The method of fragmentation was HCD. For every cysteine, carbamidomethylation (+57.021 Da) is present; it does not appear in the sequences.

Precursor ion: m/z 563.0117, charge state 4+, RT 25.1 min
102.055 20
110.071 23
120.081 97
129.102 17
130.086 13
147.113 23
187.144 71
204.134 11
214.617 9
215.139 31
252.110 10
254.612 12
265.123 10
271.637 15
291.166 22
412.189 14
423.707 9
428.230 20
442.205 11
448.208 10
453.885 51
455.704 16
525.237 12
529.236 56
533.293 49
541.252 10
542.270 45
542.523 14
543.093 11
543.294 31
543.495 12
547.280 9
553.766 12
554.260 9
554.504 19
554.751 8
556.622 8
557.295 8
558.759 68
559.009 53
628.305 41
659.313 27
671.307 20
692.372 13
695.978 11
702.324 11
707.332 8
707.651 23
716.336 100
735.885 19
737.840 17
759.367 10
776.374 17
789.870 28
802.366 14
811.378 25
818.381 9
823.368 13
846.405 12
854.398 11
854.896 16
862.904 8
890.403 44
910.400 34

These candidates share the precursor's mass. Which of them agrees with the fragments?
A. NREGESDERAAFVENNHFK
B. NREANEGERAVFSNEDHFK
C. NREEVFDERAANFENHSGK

Which one? C, NREEVFDERAANFENHSGK. Matched b and y ions per candidate: 2 for A, 1 for B and 21 for C.

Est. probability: 0.99
Peak assignments:
y1: 147.113
y2: 204.134
y3: 291.166
y4: 428.230
y4++: 214.617
y5: 542.270
y5++: 271.637
y6: 671.307
y7: 818.381
y12+++: 453.885
y13++: 737.840
y14++: 811.378
y14+++: 541.252
b4: 529.236
b4++: 265.123
b5: 628.305
b7: 890.403
b11++: 659.313
b12++: 716.336
b13++: 789.870
b14++: 854.398
y1-H2O: 129.102
y1-NH3: 130.086
y5-NH3: 525.237
y14-H2O++: 802.366
b12-H2O++: 707.332
p-NH3++++: 558.759
internal NH: 252.110
immonium E: 102.055
immonium H: 110.071
immonium F: 120.081
p-NH3++++ isotope: 559.009
b14++ isotope: 854.896